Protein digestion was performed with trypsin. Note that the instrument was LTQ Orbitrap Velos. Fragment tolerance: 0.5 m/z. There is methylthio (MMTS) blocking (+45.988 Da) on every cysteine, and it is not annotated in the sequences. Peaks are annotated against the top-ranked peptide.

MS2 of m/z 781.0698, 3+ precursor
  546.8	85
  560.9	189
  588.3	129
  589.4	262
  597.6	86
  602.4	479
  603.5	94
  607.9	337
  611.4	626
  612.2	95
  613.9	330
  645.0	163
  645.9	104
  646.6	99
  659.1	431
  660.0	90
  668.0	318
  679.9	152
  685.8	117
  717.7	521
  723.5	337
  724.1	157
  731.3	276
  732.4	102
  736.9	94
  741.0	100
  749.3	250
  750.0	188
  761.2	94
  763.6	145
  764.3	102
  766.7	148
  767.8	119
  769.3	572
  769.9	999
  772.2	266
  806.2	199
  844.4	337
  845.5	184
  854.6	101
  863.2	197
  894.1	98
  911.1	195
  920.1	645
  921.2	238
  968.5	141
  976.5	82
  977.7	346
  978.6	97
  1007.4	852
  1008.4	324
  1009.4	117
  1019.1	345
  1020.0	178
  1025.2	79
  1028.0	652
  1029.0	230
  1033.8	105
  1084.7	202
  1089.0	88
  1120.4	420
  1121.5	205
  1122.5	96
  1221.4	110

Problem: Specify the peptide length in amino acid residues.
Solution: 19 residues.

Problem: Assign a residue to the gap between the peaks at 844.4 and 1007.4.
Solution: A residue mass of 163.1, that of tyrosine (Y), matches the observed gap of 163.0.

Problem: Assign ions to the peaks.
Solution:
  731.3 y6
  844.4 y7
  1007.4 y8
  679.9 y11++
  736.9 y12++
  977.7 y16++
  1028.0 y17++
  1084.7 y18++
  723.5 y18+++
  668.0 b11++
  749.3 b12++
  976.5 b16++
  1025.2 b17-NH3++
  1089.0 b18-H2O++
  560.9 y9++ or b9++
  611.4 y10++ or b10++
  613.9 y15+++ or b15+++
  863.2 y14++ or b14++
  920.1 y15++ or b15++
  1120.4 y9 or b9
  1221.4 y10 or b10
  732.4 y6 iso1
  845.5 y7 iso1
  1008.4 y8 iso1

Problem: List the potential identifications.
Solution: (ac)-MITDIRPNHTIYINNLNEK
Probability correct: 0.99

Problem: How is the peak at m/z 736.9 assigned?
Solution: For m/z 736.9, the assignment is y12++: the last 12 residues (NHTIYINNLNEK), charge 2+.

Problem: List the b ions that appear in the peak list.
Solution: b11, b12 and b16.